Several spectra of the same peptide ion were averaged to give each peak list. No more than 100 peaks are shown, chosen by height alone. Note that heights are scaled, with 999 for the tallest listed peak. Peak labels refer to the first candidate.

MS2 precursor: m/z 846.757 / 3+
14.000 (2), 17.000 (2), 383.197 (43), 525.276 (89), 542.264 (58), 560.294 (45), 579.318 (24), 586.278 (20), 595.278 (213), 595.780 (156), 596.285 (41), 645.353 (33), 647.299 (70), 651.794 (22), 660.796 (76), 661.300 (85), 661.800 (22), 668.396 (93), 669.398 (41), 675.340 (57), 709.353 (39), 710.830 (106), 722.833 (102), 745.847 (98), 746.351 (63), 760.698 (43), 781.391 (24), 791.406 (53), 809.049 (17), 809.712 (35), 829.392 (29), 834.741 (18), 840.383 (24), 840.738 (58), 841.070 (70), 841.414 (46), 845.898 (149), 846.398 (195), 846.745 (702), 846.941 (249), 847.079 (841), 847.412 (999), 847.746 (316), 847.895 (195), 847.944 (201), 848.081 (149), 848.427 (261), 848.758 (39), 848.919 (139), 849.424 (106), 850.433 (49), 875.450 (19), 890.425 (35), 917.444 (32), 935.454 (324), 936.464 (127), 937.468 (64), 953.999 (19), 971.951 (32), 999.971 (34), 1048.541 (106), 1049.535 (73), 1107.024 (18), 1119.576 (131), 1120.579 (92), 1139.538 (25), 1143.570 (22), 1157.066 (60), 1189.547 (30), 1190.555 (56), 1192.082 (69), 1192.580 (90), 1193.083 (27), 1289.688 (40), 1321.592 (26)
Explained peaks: 383.197 -> y4, 791.406 -> y8, 848.427 -> y9 +G, 935.454 -> y10 +S, 1048.541 -> y11 +L, 1119.576 -> y12 +A, 560.294 -> y12(2+), 675.340 -> y14(2+) +MV, 1139.538 -> y23(2+), 809.049 -> y24(3+) +F, 542.264 -> b5, 1189.547 -> b11, 595.278 -> b11(2+), 660.796 -> b12(2+) +M, 745.847 -> b14(2+) +VA, 1107.024 -> b22(2+), 1192.082 -> b24(2+) +VA, 579.318 -> y6-H2O, 917.444 -> y10-H2O, 829.392 -> b8-H2O, 586.278 -> b11-H2O(2+), 651.794 -> b12-H2O(2+), 840.738 -> precursor-H2O(3+), 846.745 -> precursor(3+), 595.780 -> b11(2+) iso1, 596.285 -> b11(2+) iso2, 661.300 -> b12(2+) iso1, 661.800 -> b12(2+) iso2, 746.351 -> b14(2+) iso1, 841.070 -> precursor-H2O(3+) iso1, 841.414 -> precursor-H2O(3+) iso2, 847.079 -> precursor(3+) iso1, 847.412 -> precursor(3+) iso2, 847.746 -> precursor(3+) iso3, 849.424 -> y9 iso1, 850.433 -> y9 iso2, 936.464 -> y10 iso1, 937.468 -> y10 iso2, 1049.535 -> y11 iso1, 1120.579 -> y12 iso1, 1192.580 -> b24(2+) iso1, 1193.083 -> b24(2+) iso2
Peptide candidates:
- LFGSHGFTVQDMVALSGGHTLGVAH	0.99
Modifications: none
Explained intensity: 71%
Backbone bonds with an ion: 13 of 24
Residues the ladder does not order: G3-H5, G6-D11, G18-L21, V23-A24

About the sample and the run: The sample comes from Zea mays. The data were collected using CID fragmentation.